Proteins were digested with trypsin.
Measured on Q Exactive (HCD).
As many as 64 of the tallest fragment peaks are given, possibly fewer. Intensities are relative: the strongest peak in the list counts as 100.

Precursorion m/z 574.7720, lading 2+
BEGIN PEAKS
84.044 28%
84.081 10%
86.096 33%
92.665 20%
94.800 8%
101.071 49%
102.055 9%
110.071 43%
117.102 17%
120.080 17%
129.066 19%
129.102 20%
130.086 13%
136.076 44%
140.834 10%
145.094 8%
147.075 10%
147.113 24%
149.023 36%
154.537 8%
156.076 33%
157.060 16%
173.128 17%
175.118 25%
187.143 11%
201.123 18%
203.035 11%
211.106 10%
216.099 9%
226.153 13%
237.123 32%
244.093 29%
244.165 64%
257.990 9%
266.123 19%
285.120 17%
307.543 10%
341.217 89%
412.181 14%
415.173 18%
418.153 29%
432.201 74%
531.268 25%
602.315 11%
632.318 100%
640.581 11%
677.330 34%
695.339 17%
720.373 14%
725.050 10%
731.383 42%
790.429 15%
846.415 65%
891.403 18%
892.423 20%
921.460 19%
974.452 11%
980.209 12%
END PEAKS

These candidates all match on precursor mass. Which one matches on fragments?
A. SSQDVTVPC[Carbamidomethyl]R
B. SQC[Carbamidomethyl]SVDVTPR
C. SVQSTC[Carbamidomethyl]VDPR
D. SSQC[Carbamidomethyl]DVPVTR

It's A: SSQDVTVPC[Carbamidomethyl]R. b and y ion matches: 7 for A, 2 for B, 1 for C and 2 for D.

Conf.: 99%
Assignments: y1 = 175.118; y3 = 432.201; y4 = 531.268; y5 = 632.318; y6 = 731.383; y7 = 846.415; b4 = 418.153; y3-17 = 415.173; b2-18 = 157.060; b3-18 = 285.120; a2 = 147.075; immonium Q-17 = 84.044; immonium Q = 101.071